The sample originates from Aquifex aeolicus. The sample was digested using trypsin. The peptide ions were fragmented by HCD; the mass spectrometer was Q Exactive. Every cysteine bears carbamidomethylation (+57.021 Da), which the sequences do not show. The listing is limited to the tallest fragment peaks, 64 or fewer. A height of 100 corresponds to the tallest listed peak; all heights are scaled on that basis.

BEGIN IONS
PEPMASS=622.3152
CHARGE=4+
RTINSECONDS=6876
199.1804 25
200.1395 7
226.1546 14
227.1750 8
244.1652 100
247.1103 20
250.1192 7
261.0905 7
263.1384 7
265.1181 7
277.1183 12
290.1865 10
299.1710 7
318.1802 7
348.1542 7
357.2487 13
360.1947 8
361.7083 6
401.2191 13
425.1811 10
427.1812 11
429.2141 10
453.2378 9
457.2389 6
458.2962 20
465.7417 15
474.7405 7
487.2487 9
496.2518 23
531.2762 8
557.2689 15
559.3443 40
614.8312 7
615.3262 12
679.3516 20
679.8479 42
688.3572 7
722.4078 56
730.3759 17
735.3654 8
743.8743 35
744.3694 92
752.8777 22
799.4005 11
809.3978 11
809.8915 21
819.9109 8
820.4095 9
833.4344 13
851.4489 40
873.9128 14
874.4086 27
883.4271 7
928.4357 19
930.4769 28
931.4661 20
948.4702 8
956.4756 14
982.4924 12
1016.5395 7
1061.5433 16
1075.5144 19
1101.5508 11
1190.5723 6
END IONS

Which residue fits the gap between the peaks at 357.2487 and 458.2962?
The interval measures 101.0475 and matches threonine (T), residue mass 101.0477.

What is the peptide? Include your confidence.
QGIFEPHRLPAEEMEYTTLPK, near certain

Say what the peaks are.
226.1546 y2-H2O, 244.1652 y2, 261.0905 internal EM, 265.1181 internal YT, 277.1183 internal FE, 299.1710 b3, 318.1802 internal GIF, 357.2487 y3, 360.1947 b9^3, 361.7083 y6^2, 427.1812 internal PAEE, 429.2141 b4-NH3, 458.2962 y4, 474.7405 b8-NH3^2, 531.2762 b9-NH3^2, 557.2689 b5-H2O, 559.3443 y5, 614.8312 b11-H2O^2, 615.3262 b11-NH3^2, 679.3516 b12-H2O^2, 679.8479 b12-NH3^2, 688.3572 b12^2, 722.4078 y6, 743.8743 b13-H2O^2, 744.3694 b13-NH3^2, 752.8777 b13^2, 809.3978 b7, 809.8915 b14-NH3^2, 833.4344 y7-H2O, 851.4489 y7, 873.9128 b15-H2O^2, 874.4086 b15-NH3^2, 948.4702 b8-NH3, 956.4756 y16^2, 982.4924 y8, 1061.5433 b9-NH3

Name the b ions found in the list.
b3, b7, b9, b12 and b13.